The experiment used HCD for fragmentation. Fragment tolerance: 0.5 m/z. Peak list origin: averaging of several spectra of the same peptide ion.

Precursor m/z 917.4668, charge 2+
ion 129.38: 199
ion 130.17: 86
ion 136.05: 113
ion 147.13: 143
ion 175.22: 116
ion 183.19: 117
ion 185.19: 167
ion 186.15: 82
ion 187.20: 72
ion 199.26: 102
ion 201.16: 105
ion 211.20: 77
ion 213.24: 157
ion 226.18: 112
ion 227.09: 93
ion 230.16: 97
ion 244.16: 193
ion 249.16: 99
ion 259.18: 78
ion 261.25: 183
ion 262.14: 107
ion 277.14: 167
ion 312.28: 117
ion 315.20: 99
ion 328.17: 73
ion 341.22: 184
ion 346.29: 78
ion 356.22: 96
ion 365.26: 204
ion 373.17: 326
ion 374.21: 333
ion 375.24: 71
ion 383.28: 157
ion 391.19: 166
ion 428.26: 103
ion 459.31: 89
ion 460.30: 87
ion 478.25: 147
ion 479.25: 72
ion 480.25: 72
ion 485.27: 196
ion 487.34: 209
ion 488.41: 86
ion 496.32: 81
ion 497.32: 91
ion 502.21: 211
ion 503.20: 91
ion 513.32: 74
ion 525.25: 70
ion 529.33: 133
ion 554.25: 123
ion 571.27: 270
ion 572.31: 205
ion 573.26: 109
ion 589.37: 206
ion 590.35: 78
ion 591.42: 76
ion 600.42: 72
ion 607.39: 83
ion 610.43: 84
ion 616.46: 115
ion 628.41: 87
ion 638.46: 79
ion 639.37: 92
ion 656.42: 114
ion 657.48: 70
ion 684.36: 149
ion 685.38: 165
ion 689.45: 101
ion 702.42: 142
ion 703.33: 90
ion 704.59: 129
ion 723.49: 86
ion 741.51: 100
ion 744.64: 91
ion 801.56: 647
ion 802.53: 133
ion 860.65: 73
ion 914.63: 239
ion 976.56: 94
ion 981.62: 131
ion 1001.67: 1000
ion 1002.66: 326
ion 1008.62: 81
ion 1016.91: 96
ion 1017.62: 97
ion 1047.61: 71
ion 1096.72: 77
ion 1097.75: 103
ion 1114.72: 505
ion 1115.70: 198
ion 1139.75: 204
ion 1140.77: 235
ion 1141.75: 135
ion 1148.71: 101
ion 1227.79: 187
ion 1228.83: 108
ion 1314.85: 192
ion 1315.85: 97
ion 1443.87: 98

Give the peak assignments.
147.13	y1
261.25	y2
487.34	y4
616.46	y5
744.64	y6
801.56	y7
914.63	y8
1001.67	y9
1114.72	y10
1227.79	y11
1314.85	y12
1443.87	y13
244.16	b2
391.19	b3
607.39	b5
356.22	y3-H2O
1096.72	y10-H2O
226.18	b2-H2O
373.17	b3-H2O
502.21	b4-H2O
589.37	b5-H2O
702.42	b6-H2O
374.21	b3-NH3 or y3
488.41	y4 M+1
802.53	y7 M+1
1002.66	y9 M+1
1115.70	y10 M+1
1228.83	y11 M+1
1315.85	y12 M+1

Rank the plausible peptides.
ENM(ox)ESLISIGQELLNK (99%)

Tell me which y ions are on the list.
y1, y2, y4, y5, y6, y7, y8, y9, y10, y11, y12 and y13.

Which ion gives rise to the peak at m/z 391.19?
The peak at m/z 391.19 is assigned to b3, which represents the first 3 residues (ENM), charge 1+.

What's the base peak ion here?
The peak at m/z 1001.67 comes from y9, that is, the last 9 residues (SIGQELLNK), charge 1+.

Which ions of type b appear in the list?
b2, b3 and b5.